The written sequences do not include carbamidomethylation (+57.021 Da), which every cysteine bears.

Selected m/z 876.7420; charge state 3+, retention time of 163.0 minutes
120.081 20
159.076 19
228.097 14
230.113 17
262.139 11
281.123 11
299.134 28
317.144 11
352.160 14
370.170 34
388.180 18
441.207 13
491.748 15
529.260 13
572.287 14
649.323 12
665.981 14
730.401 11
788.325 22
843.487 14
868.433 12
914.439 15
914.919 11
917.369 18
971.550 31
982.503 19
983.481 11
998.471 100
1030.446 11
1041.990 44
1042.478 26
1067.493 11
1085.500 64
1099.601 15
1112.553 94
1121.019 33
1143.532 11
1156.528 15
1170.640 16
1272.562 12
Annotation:
- b2, 159.076
- b3-H2O, 228.097
- int(ASA), 230.113
- b4-H2O, 299.134
- b4, 317.144
- b5-H2O, 370.170
- b5, 388.180
- b6-H2O, 441.207
- y6, 788.325
- y17++, 914.439
- y7, 917.369
- y19++, 998.471
- y8, 1030.446
- y20++, 1041.990
- y21++, 1085.500
- y22++, 1121.019
- y9, 1143.532
- y23++, 1156.528
- y10, 1272.562
First choice: SASAAASSPAGGGAEALELLEHCGVCR (90%)
Mods: only the fixed ones
Chemical formula: C106H174N34O40S2
Backbone bonds with an ion: 12 of 26
Protein: Transcription intermediary factor 1-beta (TRIM28, Q13263)
Residues: 43-69
Observed mass: 2627.204 Da
Order taken from the database: S1-A2, S3-A4, P9-A10, G11-L17, H22-R27

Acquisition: Species sampled: Homo sapiens. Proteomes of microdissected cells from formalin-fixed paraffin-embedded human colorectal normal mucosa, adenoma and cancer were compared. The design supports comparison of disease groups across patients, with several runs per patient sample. Which fragmentation method? HCD.